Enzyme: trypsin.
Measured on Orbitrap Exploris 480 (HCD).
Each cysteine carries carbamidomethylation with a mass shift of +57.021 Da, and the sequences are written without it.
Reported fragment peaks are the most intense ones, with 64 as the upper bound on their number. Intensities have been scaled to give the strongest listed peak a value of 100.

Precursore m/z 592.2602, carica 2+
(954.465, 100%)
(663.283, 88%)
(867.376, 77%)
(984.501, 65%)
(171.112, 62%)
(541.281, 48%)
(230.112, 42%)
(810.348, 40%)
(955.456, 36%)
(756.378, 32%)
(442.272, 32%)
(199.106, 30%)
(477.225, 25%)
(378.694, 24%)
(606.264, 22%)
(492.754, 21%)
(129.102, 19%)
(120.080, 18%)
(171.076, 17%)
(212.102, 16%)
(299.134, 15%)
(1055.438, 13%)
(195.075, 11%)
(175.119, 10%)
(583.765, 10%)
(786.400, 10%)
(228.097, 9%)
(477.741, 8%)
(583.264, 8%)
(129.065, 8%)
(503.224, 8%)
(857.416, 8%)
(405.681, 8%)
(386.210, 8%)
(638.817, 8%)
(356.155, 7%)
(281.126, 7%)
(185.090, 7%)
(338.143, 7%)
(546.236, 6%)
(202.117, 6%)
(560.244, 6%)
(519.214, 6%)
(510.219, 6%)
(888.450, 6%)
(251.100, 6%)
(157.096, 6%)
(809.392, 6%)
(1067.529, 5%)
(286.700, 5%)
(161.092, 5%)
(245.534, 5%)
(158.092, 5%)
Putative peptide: GATSGFGEACAR (prob. 99%)
PTMs: only the fixed ones
Error: -2.5 ppm
Intensity explained: 41%
Cleavages seen: 8 of 11
Observed mass: 1182.506 Da
Peptide ends: one end was not made by the enzyme
Fragment assignments: 120.08: Imm-F, 129.07: b_2, 158.09: y_1-NH3, 175.12: y_1, 202.12: a_3, 212.10: b_3-H2O, 230.11: b_3, 299.13: b_4-H2O, 356.16: b_5-H2O, 405.68: y_7++, 477.23: y_4, 503.22: b_6-H2O, 560.24: b_7-H2O, 583.26: precursor-H2O++, 583.77: precursor-H2O++ iso1, 606.26: y_5, 663.28: y_6, 810.35: y_7, 867.38: y_8, 1055.44: y_10